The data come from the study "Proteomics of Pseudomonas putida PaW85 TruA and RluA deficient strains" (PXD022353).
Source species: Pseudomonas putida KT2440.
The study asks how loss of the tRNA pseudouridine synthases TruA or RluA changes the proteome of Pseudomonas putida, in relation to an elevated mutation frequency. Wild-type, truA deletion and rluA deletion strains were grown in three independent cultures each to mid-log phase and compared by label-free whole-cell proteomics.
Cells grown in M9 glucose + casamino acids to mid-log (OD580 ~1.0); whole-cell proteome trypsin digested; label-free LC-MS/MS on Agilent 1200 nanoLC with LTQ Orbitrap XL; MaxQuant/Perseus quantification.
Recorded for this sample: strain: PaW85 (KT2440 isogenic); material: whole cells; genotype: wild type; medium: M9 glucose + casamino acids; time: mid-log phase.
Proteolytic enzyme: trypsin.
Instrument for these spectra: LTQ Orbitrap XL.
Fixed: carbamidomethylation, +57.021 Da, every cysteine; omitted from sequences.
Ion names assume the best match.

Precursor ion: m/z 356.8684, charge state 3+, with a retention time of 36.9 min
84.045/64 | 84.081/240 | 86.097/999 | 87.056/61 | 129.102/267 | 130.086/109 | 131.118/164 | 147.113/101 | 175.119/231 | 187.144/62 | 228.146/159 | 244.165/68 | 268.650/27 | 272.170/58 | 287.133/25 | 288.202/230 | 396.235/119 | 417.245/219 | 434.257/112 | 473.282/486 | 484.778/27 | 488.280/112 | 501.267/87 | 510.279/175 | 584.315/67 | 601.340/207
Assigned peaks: y1 +R at 175.12; y2 +I at 288.20; y3 +E at 417.25; y4 +A at 488.28; b2 +RA at 228.15; b4 +PA at 396.24; b5 +N at 510.28; imm(E-H2O) at 84.05; imm(L/I) at 86.10; imm(N) at 87.06
Top candidate: RAPANAAEIR
Probability: 0.99
Mods: none
Calculated monoisotopic mass: 1067.5836 Da
Mass error: -0.2 ppm
Cleavages seen: 7 of 9
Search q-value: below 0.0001
Measured neutral mass: 1067.583 Da